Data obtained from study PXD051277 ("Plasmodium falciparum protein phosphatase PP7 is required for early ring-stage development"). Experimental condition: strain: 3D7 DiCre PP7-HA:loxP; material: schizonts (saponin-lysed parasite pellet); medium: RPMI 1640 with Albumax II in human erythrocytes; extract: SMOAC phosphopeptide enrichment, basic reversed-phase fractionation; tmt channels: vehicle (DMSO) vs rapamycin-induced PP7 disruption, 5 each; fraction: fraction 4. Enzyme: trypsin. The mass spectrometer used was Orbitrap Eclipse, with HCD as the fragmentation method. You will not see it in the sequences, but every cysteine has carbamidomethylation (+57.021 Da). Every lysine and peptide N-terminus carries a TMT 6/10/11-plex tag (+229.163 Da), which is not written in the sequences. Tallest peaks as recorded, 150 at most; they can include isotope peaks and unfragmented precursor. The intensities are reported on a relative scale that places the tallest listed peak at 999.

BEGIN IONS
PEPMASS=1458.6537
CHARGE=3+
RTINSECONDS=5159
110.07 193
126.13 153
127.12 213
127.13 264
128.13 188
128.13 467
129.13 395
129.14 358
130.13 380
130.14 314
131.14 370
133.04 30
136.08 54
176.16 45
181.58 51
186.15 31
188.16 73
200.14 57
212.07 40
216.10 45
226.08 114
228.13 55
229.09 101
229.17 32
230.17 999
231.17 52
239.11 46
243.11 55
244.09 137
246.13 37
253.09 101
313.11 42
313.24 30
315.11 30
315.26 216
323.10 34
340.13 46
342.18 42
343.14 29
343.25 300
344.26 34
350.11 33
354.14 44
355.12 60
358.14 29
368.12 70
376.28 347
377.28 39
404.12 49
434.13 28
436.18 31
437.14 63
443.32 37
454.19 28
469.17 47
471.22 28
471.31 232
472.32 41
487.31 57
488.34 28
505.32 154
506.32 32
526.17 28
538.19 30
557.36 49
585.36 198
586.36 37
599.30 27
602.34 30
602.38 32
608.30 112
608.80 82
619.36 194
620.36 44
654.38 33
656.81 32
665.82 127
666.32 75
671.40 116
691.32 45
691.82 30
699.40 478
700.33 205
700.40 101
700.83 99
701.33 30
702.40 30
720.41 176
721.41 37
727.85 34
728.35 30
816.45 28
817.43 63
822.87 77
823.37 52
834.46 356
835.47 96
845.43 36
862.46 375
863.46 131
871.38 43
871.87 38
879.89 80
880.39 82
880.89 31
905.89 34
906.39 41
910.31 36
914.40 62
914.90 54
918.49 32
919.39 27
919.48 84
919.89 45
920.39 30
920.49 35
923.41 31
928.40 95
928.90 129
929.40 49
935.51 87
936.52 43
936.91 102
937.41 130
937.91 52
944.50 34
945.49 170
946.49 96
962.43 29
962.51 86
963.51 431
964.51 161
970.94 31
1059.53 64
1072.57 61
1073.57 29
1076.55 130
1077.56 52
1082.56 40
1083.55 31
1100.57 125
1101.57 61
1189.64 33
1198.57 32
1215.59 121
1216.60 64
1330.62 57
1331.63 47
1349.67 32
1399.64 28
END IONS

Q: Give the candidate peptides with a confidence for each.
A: IQNNYTHDDS[Phospho]MNNNIVENENINECINQNTNEK
How sure: confident

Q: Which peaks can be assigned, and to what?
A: y1 +K 376.28, y2 +E 505.32, y3 +N 619.36, y4 +T 720.41, y6 +QN 962.51, y7 +N 1076.55, y8 +I 1189.64, y9 +C 1349.67, b1 +I 343.25, b2 +Q 471.31, b3 +N 585.36, b4 +N 699.40, b5 +Y 862.46, b6 +T 963.51, b7 +H 1100.57, b8 +D 1215.59, b8²⁺ 608.30, b9 +D 1330.62, b9²⁺ 665.82, y2-H2O 487.31, y3-NH3 602.34, y4-H2O 702.40, y5-H2O 816.45, y5-NH3 817.43, y6-H2O 944.50, y7-NH3 1059.53, b5-NH3 845.43, b6-H2O 945.49, b7-H2O 1082.56, b8-NH3 1198.57, b8-H2O²⁺ 599.30, b9-H2O²⁺ 656.81, b10-H3PO4 1399.64, b10-H3PO4²⁺ 700.33, b12-H3PO4²⁺ 822.87, b13-H3PO4²⁺ 879.89, b14-H3PO4²⁺ 936.91, a1 315.26, a2 443.32, a3 557.36, a4 671.40, a6 935.51, a7 1072.57, NI-CO internal 200.14, NT internal 216.10, EN-H2O internal 226.08, NI internal 228.13, NN internal 229.09, TH internal 239.11, QN internal 243.11, EN internal 244.09, HD internal 253.09, NEN-H2O internal 340.13, NNI internal 342.18, NNN internal 343.14, THD internal 354.14, NEN internal 358.14, HDD internal 368.12, NEC internal 404.12, THDD internal 469.17, NENI internal 471.22, imm(H) 110.07, imm(C(cam)) 133.04, imm(Y) 136.08, intact tag 230.17, reporter 126.13, reporter 127.12, reporter 127.13, reporter 128.13, reporter 128.13, reporter 129.13, reporter 129.14, reporter 130.13, reporter 130.14, reporter 131.14, intact tag+i 231.17, b1+i 344.26, y1+i 377.28, b2+i 472.32, y2+i 506.32, b3+i 586.36, b8²⁺+i 608.80, y3+i 620.36, b9²⁺+i 666.32, b4+i 700.40, b10-H3PO4²⁺+i 700.83, b10-H3PO4²⁺+2i 701.33, y4+i 721.41, b12-H3PO4²⁺+i 823.37, b5+i 863.46, b13-H3PO4²⁺+i 880.39, b13-H3PO4²⁺+2i 880.89, a6+i 936.52, b14-H3PO4²⁺+i 937.41, b14-H3PO4²⁺+2i 937.91, b6-H2O+i 946.49, b6+i 964.51, a7+i 1073.57, y7+i 1077.56, b7+i 1101.57, b8+i 1216.60, b9+i 1331.63

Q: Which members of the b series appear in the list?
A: b1, b2, b3, b4, b5, b6, b7, b8 and b9.

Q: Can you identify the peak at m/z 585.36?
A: You are looking at b3 at m/z 585.36, which corresponds to the first 3 residues (IQN), charge 1+.

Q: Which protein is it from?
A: HECT-type E3 ubiquitin transferase (PF3D7_0826100, Q8IB94), residues 7973 to 8004.

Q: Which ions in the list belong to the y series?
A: y1, y2, y3, y4, y6, y7, y8 and y9.